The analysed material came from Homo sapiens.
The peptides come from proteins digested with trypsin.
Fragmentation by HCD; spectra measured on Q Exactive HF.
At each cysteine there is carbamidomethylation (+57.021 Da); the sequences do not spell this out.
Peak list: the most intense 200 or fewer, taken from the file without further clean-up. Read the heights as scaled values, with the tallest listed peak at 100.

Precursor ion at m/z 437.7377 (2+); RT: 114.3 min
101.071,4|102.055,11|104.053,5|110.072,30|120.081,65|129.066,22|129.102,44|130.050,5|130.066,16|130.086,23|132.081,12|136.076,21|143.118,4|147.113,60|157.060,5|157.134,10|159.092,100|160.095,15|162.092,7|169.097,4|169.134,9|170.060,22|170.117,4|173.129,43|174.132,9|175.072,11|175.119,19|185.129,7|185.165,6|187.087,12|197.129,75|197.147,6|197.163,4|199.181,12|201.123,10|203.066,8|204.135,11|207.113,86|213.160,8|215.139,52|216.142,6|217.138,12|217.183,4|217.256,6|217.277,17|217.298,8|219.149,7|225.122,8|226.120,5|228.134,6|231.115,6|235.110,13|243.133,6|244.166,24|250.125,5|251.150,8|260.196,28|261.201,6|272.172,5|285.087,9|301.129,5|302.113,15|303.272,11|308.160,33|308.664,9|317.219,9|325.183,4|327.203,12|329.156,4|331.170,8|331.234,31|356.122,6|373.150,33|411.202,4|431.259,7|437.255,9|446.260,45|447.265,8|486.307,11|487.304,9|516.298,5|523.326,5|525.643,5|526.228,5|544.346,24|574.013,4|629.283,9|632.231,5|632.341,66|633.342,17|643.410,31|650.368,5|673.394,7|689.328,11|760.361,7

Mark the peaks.
102.06 [a1], 129.10 [y1-H2O], 130.09 [y1-NH3], 147.11 [y1], 159.09 [immonium W], 160.10 [immonium W 13C], 215.14 [a2], 216.14 [a2 13C], 225.12 [b2-H2O], 243.13 [b2], 260.20 [y2], 261.20 [y2 13C], 308.16 [y5-NH3++], 308.66 [y5-NH3++ 13C], 331.23 [y3], 373.15 [internal WDA], 411.20 [b3-H2O], 446.26 [y4], 447.27 [y4 13C], 526.23 [b4-H2O], 632.34 [y5], 633.34 [y5 13C]

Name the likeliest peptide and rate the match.
EIWDALK
Certainty: 0.99

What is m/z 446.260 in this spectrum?
The peak at m/z 446.260 is the ion y4, which here means the last 4 residues (DALK), charge 1+.

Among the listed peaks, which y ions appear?
y1, y2, y3, y4 and y5.

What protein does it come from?
Ubiquitin domain-containing protein 1 (UBTD1, Q9HAC8), residues 66 to 72 (shared; other genes: 1).